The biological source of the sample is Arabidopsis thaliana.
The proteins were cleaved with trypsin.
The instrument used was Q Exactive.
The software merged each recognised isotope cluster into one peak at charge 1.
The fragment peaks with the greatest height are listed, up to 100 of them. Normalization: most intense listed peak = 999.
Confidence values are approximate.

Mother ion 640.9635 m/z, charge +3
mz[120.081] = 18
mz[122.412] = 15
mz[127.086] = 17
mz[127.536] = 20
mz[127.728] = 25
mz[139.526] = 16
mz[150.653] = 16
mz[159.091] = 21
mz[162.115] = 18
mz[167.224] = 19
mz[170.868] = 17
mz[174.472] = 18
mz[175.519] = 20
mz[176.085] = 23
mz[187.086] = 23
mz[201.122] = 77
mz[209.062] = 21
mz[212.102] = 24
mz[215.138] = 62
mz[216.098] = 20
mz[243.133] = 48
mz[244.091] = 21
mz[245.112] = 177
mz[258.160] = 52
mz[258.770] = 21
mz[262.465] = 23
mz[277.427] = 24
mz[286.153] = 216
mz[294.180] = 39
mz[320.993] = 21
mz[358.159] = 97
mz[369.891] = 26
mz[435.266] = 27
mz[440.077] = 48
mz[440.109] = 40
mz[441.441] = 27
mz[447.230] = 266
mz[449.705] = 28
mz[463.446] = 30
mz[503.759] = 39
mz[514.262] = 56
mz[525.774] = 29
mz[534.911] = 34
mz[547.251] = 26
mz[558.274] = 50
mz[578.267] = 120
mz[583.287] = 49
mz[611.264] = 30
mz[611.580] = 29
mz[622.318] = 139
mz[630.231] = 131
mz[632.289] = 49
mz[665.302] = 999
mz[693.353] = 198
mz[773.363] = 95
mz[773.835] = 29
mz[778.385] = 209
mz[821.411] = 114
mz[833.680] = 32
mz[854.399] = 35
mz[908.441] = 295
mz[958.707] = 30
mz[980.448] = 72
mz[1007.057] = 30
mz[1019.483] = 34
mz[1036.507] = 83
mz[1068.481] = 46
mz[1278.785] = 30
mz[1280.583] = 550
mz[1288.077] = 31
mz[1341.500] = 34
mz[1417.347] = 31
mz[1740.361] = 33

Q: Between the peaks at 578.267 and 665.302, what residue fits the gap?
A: They sit 87.035 apart, and that matches serine (S) (residue mass 87.032).

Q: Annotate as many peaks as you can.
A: {"y4": 447.230, "y5 +M": 578.267, "y6 +S": 665.302, "y7 +I": 778.385, "y9 +SD": 980.448, "b2 +VW": 286.153, "b4 +LD": 514.262, "b7 +PNE": 854.399, "a2": 258.160, "PNESSD internal": 630.231, "imm(W)": 159.091}

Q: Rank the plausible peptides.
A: VWLDPNESSDISMANSR
Confidence: 0.99

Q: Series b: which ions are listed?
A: b2, b4 and b7.